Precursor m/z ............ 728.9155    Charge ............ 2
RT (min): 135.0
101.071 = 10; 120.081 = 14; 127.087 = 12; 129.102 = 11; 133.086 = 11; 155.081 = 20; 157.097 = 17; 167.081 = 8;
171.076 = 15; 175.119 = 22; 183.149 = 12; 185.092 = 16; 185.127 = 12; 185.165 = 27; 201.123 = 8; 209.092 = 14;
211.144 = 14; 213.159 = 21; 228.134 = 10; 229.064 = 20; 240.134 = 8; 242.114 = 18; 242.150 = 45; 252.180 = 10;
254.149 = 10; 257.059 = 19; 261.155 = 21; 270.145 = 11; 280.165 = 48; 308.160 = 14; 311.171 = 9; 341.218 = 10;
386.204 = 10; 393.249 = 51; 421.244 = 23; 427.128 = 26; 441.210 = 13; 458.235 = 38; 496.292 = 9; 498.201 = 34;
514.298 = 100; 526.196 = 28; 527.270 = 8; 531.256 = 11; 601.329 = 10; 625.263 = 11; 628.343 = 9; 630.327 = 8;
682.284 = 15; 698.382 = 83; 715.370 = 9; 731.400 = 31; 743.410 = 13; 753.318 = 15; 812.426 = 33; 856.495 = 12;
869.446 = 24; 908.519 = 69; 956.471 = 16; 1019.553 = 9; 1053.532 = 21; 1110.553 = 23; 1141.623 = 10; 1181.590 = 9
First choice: (pyro)-QPVLQPLPSPGVGGK (0.99)
Modified residues: cyclisation to pyroglutamate on the N-terminus
Precursor mass error: +5.4 ppm
Taxon: Homo sapiens
Observed mass: 1455.816 Da
Residues whose order the peaks leave open: Q1-P2, P6-L7, P10-V12, G13-K15
Fragment annotation: 101.07 (imm(Q)), 129.10 (y1-H2O), 209.09 (b2), 242.11 (int SPG), 254.15 (int PGV), 261.16 (y3), 280.17 (a3), 308.16 (b3), 311.17 (int PGVG), 341.22 (int VLQ), 393.25 (a4), 421.24 (b4), 514.30 (y6), 601.33 (y7), 628.34 (b6-H2O), 698.38 (y8), 856.50 (b8), 908.52 (y10), 1019.55 (y11-NH3)

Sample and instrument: Sample organism: Homo sapiens. Precursors were fragmented using HCD.